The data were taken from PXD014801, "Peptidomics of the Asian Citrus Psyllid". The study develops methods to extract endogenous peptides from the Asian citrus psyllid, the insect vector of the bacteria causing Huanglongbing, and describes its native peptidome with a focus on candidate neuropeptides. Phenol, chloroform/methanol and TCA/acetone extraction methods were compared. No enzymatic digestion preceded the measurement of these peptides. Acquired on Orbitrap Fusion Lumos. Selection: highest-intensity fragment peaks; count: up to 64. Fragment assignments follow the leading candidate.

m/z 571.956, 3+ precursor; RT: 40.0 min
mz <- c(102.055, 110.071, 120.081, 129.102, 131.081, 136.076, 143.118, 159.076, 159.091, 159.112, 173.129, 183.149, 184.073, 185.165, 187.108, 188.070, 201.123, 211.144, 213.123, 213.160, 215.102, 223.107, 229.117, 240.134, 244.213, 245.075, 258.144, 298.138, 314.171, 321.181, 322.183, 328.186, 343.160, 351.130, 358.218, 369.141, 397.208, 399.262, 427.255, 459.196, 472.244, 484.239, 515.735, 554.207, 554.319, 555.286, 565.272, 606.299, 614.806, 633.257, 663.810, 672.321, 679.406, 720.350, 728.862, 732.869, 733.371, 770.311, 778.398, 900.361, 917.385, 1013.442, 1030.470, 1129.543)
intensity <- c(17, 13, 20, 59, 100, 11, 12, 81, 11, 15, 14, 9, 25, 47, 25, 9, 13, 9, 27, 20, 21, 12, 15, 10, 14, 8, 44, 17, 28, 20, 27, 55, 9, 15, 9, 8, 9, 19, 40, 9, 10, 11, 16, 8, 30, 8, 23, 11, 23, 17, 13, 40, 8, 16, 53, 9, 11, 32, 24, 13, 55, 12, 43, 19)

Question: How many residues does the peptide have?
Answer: A total of 15 residues.

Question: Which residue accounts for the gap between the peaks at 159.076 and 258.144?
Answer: A residue mass of 99.068, that of valine (V), matches the observed gap of 99.068.

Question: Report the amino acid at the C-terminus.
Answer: Asparagine [N].

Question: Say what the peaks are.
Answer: 131.081 a2, 159.076 b2, 328.186 int VLD, 917.385 y7, 728.862 y12++, 185.165 int VL-CO, 258.144 b3, 1030.470 y8, 672.321 y11++, 427.255 int VLDV, 770.311 y6, 554.319 int IFHR, 314.171 int DVV, 187.108 int DV-CO, 778.398 y13++, 614.806 y10++, 565.272 y9++, 215.102 int DV, 120.081 immonium F, 213.160 int VL, 1129.543 y9, 633.257 y5, 720.350 y12-NH3++, 515.735 y8++, 229.117 int LD, 900.361 y7-NH3, 663.810 y11-NH3++, 110.071 immonium H, 201.123 int LD-CO, 1013.442 y8-NH3, 606.299 y10-NH3++, 240.134 b3-H2O, 459.196 y7++

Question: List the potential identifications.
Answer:
  SAVLDVVIFHRDDNN (confidence 0.99)